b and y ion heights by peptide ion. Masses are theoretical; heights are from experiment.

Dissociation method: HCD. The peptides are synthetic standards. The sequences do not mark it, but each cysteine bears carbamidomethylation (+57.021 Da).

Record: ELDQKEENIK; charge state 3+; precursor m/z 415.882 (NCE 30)
- 147.113 43.8 "y1"
- 260.197 12.7 "y2"
- 374.240 17.4 "y3"
- 380.714 36.6 "y6^2"
- 444.743 23.1 "y7^2"
- 502.256 100.0 "y8^2"
- 503.282 28.5 "y4"
- 558.798 10.2 "y9^2"
- 614.314 23.0 "b5"
- 632.325 60.3 "y5"
- 760.420 34.3 "y6"
- 888.479 1.8 "y7"

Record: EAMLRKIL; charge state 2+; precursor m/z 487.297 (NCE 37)
- 132.102 56.0 "y1"
- 201.087 31.9 "b2"
- 245.186 9.7 "y2"
- 332.127 8.0 "b3"
- 373.281 6.7 "y3"
- 387.257 10.3 "y6^2"
- 421.749 25.1 "b7^2"
- 422.775 8.8 "y7^2"
- 529.382 35.5 "y4"
- 601.313 8.0 "b5"
- 642.466 57.8 "y5"
- 729.408 62.9 "b6"
- 773.507 100.0 "y6"
- 842.492 20.2 "b7"
- 844.544 34.5 "y7"

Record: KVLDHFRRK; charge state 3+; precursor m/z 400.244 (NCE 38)
- 147.113 3.9 "y1"
- 228.171 2.8 "b2"
- 303.214 6.5 "y2"
- 372.225 100.0 "y5^2"
- 429.738 6.8 "y6^2"
- 486.280 30.3 "y7^2"
- 526.809 8.8 "b8^2"
- 535.815 40.1 "y8^2"
- 606.383 3.2 "y4"
- 743.442 2.9 "y5"

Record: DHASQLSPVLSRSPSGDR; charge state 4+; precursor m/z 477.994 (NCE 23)
- 175.119 1.4 "y1"
- 253.093 1.4 "b2"
- 270.114 0.7 "b5^2"
- 324.130 1.1 "b3"
- 326.656 4.4 "b6^2"
- 347.167 1.6 "y3"
- 370.172 14.0 "b7^2"
- 390.879 34.6 "y11^3"
- 411.162 1.0 "b4"
- 418.698 0.7 "b8^2"
- 419.890 4.3 "y12^3"
- 431.212 3.6 "y8^2"
- 487.754 13.5 "y9^2"
- 531.252 0.5 "y5"
- 537.289 7.5 "y10^2"
- 539.221 13.8 "b5"
- 585.815 100.0 "y11^2"
- 629.331 9.3 "y12^2"
- 652.305 15.3 "b6"
- 685.873 0.7 "y13^2"
- 739.337 6.2 "b7"
- 935.458 0.3 "b9"

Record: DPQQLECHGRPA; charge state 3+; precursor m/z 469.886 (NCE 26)
- 187.108 6.1 "y2"
- 213.087 16.2 "b2"
- 269.148 6.9 "y5^2"
- 341.146 7.0 "b3"
- 343.209 1.5 "y3"
- 349.164 20.3 "y6^2"
- 400.230 18.6 "y4"
- 413.685 27.3 "y7^2"
- 469.204 7.0 "b4"
- 470.227 100.0 "y8^2"
- 534.256 44.2 "y9^2"
- 537.289 11.7 "y5"
- 582.288 3.6 "b5"
- 598.285 28.7 "y10^2"
- 646.812 5.0 "y11^2"
- 697.320 7.0 "y6"
- 711.331 3.0 "b6"
- 826.362 4.7 "y7"
- 871.361 1.1 "b7"
- 939.447 2.8 "y8"
- 1067.505 0.4 "y9"

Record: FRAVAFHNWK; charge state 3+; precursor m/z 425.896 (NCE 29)
- 147.113 95.1 "y1"
- 188.111 5.7 "b3^2"
- 292.651 51.8 "y4^2"
- 304.177 8.7 "b2"
- 333.192 18.3 "y2"
- 366.185 19.0 "y5^2"
- 375.214 28.9 "b3"
- 415.227 48.5 "b7^2"
- 447.235 46.4 "y3"
- 472.248 55.3 "b8^2"
- 474.282 62.4 "b4"
- 545.319 95.4 "b5"
- 565.288 39.4 "b9^2"
- 584.294 49.9 "y4"
- 692.388 100.0 "b6"
- 731.362 10.6 "y5"
- 829.447 6.9 "b7"
- 943.490 5.7 "b8"

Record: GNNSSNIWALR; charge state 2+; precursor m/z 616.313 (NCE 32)
- 172.072 28.9 "b2"
- 175.119 42.3 "y1"
- 286.115 6.0 "b3"
- 288.203 20.0 "y2"
- 359.240 47.4 "y3"
- 373.147 4.8 "b4"
- 545.319 100.0 "y4"
- 658.404 35.1 "y5"
- 687.306 2.4 "b7"
- 772.446 39.1 "y6"
- 859.478 58.3 "y7"
- 946.510 44.7 "y8"
- 1060.553 19.5 "y9"

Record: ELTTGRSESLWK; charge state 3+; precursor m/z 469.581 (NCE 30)
- 147.113 21.7 "y1"
- 243.134 4.5 "b2"
- 333.192 18.6 "y2"
- 445.229 0.7 "b4"
- 446.276 2.3 "y3"
- 453.246 1.9 "y7^2"
- 481.756 69.7 "y8^2"
- 532.280 77.7 "y9^2"
- 533.308 9.1 "y4"
- 537.775 2.3 "b10^2"
- 582.804 100.0 "y10^2"
- 639.346 5.0 "y11^2"
- 749.383 2.3 "y6"

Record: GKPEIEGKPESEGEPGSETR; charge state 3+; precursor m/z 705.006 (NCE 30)
- 175.119 9.2 "y1"
- 186.124 38.9 "b2"
- 276.167 21.2 "y2"
- 323.661 25.8 "y6^2"
- 525.303 35.0 "b5"
- 637.778 31.2 "y12^2"
- 646.315 100.0 "y6"
- 730.337 23.9 "y14^2"
- 734.352 16.2 "b14^2"
- 775.358 11.4 "y7"
- 794.858 23.3 "y15^2"
- 832.380 36.4 "y8"
- 839.462 12.2 "b8"
- 851.400 15.0 "y16^2"
- 961.422 12.2 "y9"
- 1048.454 20.6 "y10"
- 1274.550 59.9 "y12"

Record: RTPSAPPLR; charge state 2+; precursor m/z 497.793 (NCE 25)
- 175.119 100.0 "y1"
- 258.156 21.7 "b2"
- 305.669 19.1 "b6^2"
- 354.195 13.5 "b7^2"
- 369.219 18.1 "y7^2"
- 410.737 4.7 "b8^2"
- 419.743 5.2 "y8^2"
- 442.241 5.4 "b4"
- 482.309 10.7 "y4"
- 513.278 54.4 "b5"
- 553.346 3.7 "y5"
- 610.331 6.8 "b6"
- 737.430 41.4 "y7"
- 820.468 73.8 "b8"
- 838.478 57.2 "y8"

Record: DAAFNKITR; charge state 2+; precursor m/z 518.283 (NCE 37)
- 175.119 21.6 "y1"
- 187.071 100.0 "b2"
- 258.108 43.4 "b3"
- 259.176 2.2 "y4^2"
- 276.167 21.5 "y2"
- 316.198 12.0 "y5^2"
- 389.251 38.1 "y3"
- 389.732 24.8 "y6^2"
- 405.177 2.2 "b4"
- 425.251 26.3 "y7^2"
- 460.769 11.2 "y8^2"
- 517.346 39.5 "y4"
- 519.220 0.6 "b5"
- 631.389 82.8 "y5"
- 760.399 1.5 "b7"
- 778.457 63.2 "y6"
- 849.494 38.5 "y7"
- 861.446 0.6 "b8"
- 920.531 1.2 "y8"

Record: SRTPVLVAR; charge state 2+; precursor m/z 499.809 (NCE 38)
- 175.119 100.0 "y1"
- 244.140 13.6 "b2"
- 246.156 5.8 "y2"
- 327.719 8.0 "y6^2"
- 345.188 5.7 "b3"
- 345.224 9.5 "y3"
- 458.309 17.7 "y4"
- 541.309 13.8 "b5"
- 557.377 10.4 "y5"
- 654.430 61.8 "y6"
- 753.462 12.5 "b7"
- 755.477 20.8 "y7"
- 824.499 8.6 "b8"